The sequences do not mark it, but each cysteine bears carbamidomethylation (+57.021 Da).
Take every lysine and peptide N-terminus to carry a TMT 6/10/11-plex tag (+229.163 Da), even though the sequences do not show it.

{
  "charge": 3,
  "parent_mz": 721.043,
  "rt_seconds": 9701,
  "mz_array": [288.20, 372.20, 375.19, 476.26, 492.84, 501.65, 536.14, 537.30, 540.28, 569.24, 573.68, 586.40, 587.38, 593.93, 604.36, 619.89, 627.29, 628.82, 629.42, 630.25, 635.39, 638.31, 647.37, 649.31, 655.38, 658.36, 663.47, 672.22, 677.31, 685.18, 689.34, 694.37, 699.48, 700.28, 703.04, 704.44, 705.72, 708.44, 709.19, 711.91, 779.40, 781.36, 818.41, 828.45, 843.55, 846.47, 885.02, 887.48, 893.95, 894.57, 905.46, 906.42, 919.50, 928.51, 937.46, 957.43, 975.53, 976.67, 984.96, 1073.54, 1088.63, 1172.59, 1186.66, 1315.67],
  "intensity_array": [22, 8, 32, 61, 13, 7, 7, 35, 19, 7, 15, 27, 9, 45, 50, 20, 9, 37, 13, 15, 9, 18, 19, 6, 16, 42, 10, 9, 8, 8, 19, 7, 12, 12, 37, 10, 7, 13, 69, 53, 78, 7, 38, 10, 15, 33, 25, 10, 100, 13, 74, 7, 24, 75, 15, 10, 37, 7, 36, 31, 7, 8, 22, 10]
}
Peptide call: TQTEESPALEELQTSLR [confident]
Mods: only the fixed ones; Chemical formula: C88[13C]4H154N23[15N]O35; Theoretical neutral mass: 2160.1113 Da; Matched intensity: 68%; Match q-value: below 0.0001; Neutral mass: 2160.107 Da
Peak assignments: 893.95 (b14++), 779.40 (b12++), 928.51 (b15-H2O++), 905.46 (b6), 476.26 (y4), 604.36 (y5), 593.93 (b9++), 658.36 (b10++), 818.41 (b5), 975.53 (y8), 628.82 (y11++), 984.96 (b16-H2O++), 537.30 (b8++), 846.47 (y7), 375.19 (y3), 1073.54 (b8), 586.40 (y5-H2O), 885.02 (b14-H2O++), 1186.66 (b9), 288.20 (y2), 619.89 (y11-H2O++), 689.34 (b4), 937.46 (b15++), 699.48 (y6-H2O), 1315.67 (b10), 663.47 (y12-H2O++), 828.45 (y7-H2O), 887.48 (b6-H2O), 587.38 (y5-H2O M+1), 1088.63 (y9), 906.42 (b6 M+1), 976.67 (y8 M+1), 649.31 (b10-H2O++)

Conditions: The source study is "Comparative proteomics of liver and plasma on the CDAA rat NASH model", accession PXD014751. The sample material stems from Rattus norvegicus. Conditions of this sample: strain: Han Wistar (RjHan:WI); time: 12 weeks on diet; diet: CDAA and CSAA animals mixed in one TMT plex. Enzymatic digestion was performed using trypsin. Note that the data were acquired on Orbitrap Fusion Lumos with CID fragmentation. Fragment masses are of low resolution, good to about 0.5 m/z.